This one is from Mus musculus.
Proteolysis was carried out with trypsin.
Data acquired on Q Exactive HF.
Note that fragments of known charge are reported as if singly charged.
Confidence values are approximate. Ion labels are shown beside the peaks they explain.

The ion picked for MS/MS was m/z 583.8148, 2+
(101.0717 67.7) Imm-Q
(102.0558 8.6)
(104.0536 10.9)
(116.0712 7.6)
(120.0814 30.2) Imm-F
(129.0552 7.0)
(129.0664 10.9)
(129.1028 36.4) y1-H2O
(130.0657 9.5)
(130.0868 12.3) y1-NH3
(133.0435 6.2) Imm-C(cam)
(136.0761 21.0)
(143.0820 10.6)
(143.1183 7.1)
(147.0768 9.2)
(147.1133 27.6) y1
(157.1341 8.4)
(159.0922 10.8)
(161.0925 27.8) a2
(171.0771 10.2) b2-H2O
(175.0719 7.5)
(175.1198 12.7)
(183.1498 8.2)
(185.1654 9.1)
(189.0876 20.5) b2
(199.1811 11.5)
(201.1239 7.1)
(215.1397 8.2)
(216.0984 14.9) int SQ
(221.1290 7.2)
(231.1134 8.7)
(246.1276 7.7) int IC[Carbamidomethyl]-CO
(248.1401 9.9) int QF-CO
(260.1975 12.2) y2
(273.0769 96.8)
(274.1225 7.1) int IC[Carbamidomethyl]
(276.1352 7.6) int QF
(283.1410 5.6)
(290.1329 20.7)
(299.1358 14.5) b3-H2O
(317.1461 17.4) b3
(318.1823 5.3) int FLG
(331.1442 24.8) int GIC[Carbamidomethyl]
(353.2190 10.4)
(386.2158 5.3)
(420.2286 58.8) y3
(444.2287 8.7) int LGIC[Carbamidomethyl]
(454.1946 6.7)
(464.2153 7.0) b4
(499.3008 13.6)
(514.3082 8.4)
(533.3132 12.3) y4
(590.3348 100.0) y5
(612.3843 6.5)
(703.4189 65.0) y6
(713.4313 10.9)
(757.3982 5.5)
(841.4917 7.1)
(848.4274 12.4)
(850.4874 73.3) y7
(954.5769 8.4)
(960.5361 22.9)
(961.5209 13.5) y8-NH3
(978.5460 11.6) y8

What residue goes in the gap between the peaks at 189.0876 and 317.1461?
For a gap of 128.0585, the match is glutamine (Q), with residue mass 128.0586.

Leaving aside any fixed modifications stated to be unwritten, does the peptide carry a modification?
Yes, modified as follows: carbamidomethylation on C8.

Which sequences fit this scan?
TSQFLGIC[Carbamidomethyl]IK 99%